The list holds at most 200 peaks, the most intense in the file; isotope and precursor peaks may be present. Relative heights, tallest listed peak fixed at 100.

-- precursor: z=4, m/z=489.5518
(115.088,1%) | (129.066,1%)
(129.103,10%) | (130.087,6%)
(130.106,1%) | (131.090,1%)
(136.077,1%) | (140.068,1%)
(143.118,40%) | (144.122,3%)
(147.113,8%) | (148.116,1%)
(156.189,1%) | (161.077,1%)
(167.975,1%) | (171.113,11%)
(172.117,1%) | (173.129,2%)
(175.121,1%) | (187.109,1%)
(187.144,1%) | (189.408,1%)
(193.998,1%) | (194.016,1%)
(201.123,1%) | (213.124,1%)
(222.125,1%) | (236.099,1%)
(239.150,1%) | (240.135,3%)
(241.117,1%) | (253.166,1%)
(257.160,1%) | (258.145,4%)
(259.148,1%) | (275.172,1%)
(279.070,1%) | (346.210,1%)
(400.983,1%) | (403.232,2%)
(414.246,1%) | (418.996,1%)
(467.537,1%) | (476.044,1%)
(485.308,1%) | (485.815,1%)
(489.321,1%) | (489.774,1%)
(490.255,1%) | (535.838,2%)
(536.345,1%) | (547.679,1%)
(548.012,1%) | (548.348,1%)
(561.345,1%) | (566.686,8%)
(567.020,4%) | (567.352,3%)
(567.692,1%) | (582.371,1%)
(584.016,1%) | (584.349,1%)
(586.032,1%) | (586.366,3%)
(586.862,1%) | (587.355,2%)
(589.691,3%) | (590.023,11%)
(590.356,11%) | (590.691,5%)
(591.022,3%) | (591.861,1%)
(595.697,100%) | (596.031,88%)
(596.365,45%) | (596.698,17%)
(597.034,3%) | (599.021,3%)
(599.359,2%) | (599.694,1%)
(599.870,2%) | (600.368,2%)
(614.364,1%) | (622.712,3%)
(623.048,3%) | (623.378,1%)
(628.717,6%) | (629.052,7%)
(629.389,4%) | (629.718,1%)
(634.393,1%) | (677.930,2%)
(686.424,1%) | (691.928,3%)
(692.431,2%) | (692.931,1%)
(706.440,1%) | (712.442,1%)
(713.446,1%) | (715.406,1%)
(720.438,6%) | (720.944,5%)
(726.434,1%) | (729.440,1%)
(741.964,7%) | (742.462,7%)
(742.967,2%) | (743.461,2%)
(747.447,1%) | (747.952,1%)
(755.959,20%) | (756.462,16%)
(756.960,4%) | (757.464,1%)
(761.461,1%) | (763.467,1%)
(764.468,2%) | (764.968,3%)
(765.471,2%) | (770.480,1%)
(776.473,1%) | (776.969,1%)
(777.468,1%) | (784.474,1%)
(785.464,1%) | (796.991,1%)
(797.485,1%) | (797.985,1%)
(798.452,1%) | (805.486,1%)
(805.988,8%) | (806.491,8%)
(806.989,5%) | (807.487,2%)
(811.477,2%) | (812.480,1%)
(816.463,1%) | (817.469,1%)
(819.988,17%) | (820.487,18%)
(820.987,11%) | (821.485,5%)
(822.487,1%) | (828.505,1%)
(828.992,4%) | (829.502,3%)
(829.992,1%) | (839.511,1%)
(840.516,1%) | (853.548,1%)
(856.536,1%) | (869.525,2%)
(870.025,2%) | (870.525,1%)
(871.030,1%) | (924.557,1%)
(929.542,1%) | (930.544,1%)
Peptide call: AVSGLRSLTTLLRALGAQK
Estimated probability: 99%
Chemical formula: C85H155N27O25 | Monoisotopic mass: 1954.1687 Da | Intensity explained: 69% | Observed mass: 1954.178 Da
Matched peaks:
  147.113 y1
  275.172 y2
  346.210 y3
  403.232 y4
  587.355 y6
  856.536 y8
  485.308 y9^2
  535.838 y10^2
  586.366 y11^2
  686.424 y13^2
  764.468 y14^2
  547.679 y15^3
  566.686 y16^3
  595.697 y17^3
  628.717 y18^3
  171.113 b2
  258.145 b3
  784.474 b8
  720.438 b14^2
  805.486 b16^2
  129.103 y1-H2O
  130.087 y1-NH3
  257.160 y2-H2O
  726.434 y7-NH3
  839.511 y8-NH3
  634.393 y12-NH3^2
  755.959 y14-NH3^2
  240.135 b3-H2O
  796.991 b16-NH3^2
  143.118 a2
  129.066 internal GA
  173.129 internal SL-CO
  187.109 internal VS
  201.123 internal SL
  414.246 internal SGLR
  130.106 y1-H2O isotope
  131.090 y1-NH3 isotope
  144.122 a2 isotope
  148.116 y1 isotope
  172.117 b2 isotope
  259.148 b3 isotope
  485.815 y9^2 isotope
  548.012 y15^3 isotope
  548.348 y15^3 2nd isotope
  567.020 y16^3 isotope
  567.352 y16^3 2nd isotope
  596.031 y17^3 isotope
  596.365 y17^3 2nd isotope
  596.698 y17^3 3rd isotope
  629.052 y18^3 isotope
  629.389 y18^3 2nd isotope
  629.718 y18^3 3rd isotope
  720.944 b14^2 isotope
  756.462 y14-NH3^2 isotope
  756.960 y14-NH3^2 2nd isotope
  757.464 y14-NH3^2 3rd isotope
  764.968 y14^2 isotope
  765.471 y14^2 2nd isotope
  840.516 y8-NH3 isotope

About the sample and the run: This one is from Homo sapiens. The proteins had been digested by trypsin. Fragmentation technique: HCD.